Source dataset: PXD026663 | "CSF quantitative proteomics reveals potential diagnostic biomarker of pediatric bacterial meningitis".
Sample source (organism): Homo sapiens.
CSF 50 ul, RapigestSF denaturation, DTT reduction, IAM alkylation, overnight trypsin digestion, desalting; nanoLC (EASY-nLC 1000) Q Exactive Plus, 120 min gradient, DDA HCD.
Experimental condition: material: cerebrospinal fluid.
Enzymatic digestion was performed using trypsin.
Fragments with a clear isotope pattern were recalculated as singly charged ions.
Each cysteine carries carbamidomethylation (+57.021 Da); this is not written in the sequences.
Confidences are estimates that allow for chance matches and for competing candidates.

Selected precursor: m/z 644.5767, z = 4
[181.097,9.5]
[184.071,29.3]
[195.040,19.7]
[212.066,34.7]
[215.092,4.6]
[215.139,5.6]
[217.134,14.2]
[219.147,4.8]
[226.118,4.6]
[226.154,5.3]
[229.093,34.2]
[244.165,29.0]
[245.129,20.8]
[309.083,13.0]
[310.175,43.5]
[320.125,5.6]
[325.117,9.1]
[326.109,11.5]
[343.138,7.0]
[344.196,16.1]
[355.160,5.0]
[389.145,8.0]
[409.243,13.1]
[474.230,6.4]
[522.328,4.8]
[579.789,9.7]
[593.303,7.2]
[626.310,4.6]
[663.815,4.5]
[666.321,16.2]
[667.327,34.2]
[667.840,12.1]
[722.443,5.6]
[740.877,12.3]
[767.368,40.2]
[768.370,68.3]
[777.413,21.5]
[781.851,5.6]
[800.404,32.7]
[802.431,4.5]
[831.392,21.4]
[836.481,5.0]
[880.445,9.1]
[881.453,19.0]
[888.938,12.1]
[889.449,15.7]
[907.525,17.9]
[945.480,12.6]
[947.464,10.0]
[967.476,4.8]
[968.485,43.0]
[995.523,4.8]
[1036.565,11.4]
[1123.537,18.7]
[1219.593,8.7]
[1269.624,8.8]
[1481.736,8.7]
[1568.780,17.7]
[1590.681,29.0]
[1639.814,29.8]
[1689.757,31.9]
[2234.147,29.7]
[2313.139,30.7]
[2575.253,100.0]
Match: NNNPFVIHASDSDKEANSLLVYK (99%)
Mods: none
Precursor mass error: +2.4 ppm
Share of listed intensity explained: 25%
Cleavages seen: 14 of 22
Protein match: Protocadherin Fat 2 (FAT2, Q9NYQ8)
Residues: 1781-1803
Protein's organism: Homo sapiens
Precursor neutral mass: 2574.278 Da
Order not shown by the fragments: P4-V6, D11-K14, S18-L19, Y22-K23
Fragment annotation:
  310.175 y2
  212.066 b2-NH3
  229.093 b2
  1639.814 y15
  907.525 y8
  1568.780 y14
  344.196 internal-PFV
  409.243 y3
  945.480 y17(2+)
  888.938 y16(2+)
  326.109 b3-NH3
  1036.565 y9
  1481.736 y13
  343.138 b3
  722.443 y6
  836.481 y7
  522.328 y4